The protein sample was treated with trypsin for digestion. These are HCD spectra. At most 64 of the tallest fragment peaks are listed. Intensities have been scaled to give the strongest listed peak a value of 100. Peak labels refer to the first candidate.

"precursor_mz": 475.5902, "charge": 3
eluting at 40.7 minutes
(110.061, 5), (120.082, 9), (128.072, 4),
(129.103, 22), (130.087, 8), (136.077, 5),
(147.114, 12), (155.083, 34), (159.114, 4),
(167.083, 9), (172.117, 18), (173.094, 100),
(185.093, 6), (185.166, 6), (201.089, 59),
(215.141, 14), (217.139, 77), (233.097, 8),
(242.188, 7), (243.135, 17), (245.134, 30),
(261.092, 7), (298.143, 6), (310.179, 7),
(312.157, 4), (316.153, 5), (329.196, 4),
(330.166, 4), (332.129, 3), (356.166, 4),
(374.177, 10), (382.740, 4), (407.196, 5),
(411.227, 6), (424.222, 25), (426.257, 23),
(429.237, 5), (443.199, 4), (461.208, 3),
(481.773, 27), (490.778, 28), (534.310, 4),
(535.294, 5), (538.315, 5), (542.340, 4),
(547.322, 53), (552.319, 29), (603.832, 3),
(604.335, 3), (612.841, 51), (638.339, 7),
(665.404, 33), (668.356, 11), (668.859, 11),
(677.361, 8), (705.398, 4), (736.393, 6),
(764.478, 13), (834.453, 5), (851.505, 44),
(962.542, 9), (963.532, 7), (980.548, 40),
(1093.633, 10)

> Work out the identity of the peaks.
173.094 -> a2; 217.139 -> int. ML-CO; 201.089 -> b2; 547.322 -> y9++; 612.841 -> y10++; 851.505 -> y7; 980.548 -> y8; 665.404 -> y5; 245.134 -> int. ML; 552.319 -> y4; 490.778 -> y8++; 481.773 -> y8-H2O++; 424.222 -> y3; 426.257 -> y7++; 129.103 -> y1-H2O; 243.135 -> int. LE; 215.141 -> int. LE-CO; 764.478 -> y6; 147.114 -> y1; 668.859 -> y11-H2O++ 13C; 668.356 -> y11-H2O++; 1093.633 -> y9; 374.177 -> int. EML; 962.542 -> y8-H2O; 677.361 -> y11++; 233.097 -> int. EM-CO; 130.087 -> y1-NH3; 310.179 -> y2; 242.188 -> int. IK; 261.092 -> int. EM; 298.143 -> int. ESV-H2O; 136.077 -> immonium Y; 535.294 -> y4-NH3; 407.196 -> y3-NH3; 538.315 -> y9-H2O++; 316.153 -> int. ESV; 429.237 -> int. LESV; 312.157 -> int. LES-H2O; 534.310 -> y4-H2O; 356.166 -> int. EML-H2O; 382.740 -> y6++; 330.166 -> int. LES; 604.335 -> y10-H2O++ 13C; 461.208 -> int. MLES; 603.832 -> y10-H2O++; 332.129 -> b3

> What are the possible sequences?
  AEMLESVIKNYK 99%

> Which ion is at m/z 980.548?
The m/z 980.548 peak is y8, meaning the last 8 residues (ESVIKNYK), charge 1+.

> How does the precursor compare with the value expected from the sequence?
Calculation gives m/z 475.5866, hence an error of +7.5 ppm.